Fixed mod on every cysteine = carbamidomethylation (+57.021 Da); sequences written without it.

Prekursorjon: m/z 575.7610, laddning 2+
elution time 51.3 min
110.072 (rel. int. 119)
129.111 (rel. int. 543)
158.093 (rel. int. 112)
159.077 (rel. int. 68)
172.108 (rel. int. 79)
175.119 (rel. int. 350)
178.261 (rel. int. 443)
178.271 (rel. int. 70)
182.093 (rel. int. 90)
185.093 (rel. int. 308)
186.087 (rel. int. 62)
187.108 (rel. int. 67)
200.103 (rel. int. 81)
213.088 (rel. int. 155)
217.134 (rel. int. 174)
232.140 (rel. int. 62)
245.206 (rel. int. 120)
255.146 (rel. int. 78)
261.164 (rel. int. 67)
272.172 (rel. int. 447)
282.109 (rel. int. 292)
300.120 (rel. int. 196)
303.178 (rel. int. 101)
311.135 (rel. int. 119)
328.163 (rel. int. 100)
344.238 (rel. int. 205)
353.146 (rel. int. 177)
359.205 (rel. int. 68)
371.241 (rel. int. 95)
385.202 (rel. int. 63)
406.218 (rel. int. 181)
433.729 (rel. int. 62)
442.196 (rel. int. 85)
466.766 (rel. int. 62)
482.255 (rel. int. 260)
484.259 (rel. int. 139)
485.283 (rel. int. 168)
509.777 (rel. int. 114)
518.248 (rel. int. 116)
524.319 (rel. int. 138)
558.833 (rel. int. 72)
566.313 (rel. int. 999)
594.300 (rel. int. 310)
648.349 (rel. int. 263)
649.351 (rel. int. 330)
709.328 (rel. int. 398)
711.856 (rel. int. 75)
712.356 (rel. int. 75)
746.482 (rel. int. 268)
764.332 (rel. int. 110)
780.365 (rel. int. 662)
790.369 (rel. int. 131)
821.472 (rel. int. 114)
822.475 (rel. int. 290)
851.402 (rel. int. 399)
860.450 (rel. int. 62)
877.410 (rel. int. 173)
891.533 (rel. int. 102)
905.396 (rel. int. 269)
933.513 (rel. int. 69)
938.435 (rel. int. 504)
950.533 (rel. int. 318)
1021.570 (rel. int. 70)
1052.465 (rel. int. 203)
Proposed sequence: N(+0.98)PSAADSQFGR [near certain]
PTMs: deamidation on N1; Precursor mass error: +2.1 ppm; Bonds covered: 8 of 10; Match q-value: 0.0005; Species: Rhizobium etli; Observed mass: 1149.507 Da
Fragment annotation: 158.093 -> y1-NH3 | 175.119 -> y1 | 185.093 -> a2 | 213.088 -> b2 | 232.140 -> y2 | 282.109 -> b3-H2O | 300.120 -> b3 | 353.146 -> b4-H2O | 442.196 -> b5 | 518.248 -> y10^2 | 594.300 -> y5 | 709.328 -> y6 | 780.365 -> y7 | 851.402 -> y8 | 938.435 -> y9

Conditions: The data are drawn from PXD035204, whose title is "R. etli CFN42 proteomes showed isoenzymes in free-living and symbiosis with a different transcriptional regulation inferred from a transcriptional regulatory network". The sample comes from Rhizobium etli CFN 42. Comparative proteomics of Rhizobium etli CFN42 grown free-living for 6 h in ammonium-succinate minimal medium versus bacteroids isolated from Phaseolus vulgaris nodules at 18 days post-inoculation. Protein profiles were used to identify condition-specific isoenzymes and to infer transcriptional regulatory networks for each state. Conditions of this sample: strain: CFN42; material: free-living cells; setting: free-living culture; time: 6 h growth; medium: minimal medium with ammonium chloride and succinate. Cleavage enzyme: trypsin. The instrument was LTQ, and the fragmentation method was HCD.